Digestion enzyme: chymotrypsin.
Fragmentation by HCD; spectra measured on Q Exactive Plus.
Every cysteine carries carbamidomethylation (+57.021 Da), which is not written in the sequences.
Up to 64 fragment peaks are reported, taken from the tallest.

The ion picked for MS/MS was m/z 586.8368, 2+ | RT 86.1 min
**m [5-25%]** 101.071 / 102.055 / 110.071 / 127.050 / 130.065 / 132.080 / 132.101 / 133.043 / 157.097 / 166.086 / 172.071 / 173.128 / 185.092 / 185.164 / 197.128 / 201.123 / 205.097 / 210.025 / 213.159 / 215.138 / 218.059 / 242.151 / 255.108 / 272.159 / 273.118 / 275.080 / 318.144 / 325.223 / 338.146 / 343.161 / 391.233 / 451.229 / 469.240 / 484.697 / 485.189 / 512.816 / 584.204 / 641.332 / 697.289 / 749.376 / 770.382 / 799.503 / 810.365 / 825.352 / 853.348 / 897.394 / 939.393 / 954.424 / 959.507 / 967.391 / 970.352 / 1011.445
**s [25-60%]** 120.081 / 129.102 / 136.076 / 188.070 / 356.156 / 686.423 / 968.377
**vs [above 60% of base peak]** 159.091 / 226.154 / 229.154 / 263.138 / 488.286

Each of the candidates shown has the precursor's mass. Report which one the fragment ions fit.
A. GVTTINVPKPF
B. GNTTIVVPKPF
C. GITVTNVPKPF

Final answer: B, GNTTIVVPKPF. How many b and y ions match? 5 for A, 8 for B and 5 for C.

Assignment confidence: very high, 99%
Ion assignments: immonium F (120.081) | y1 (166.086) | b2 (172.071) | b3-H2O (255.108) | y2 (263.138) | b3 (273.118) | VPK internal (325.223) | b4-H2O (356.156) | y3 (391.233) | b5-H2O (469.240) | y4 (488.286) | y6 (686.423) | y7 (799.503)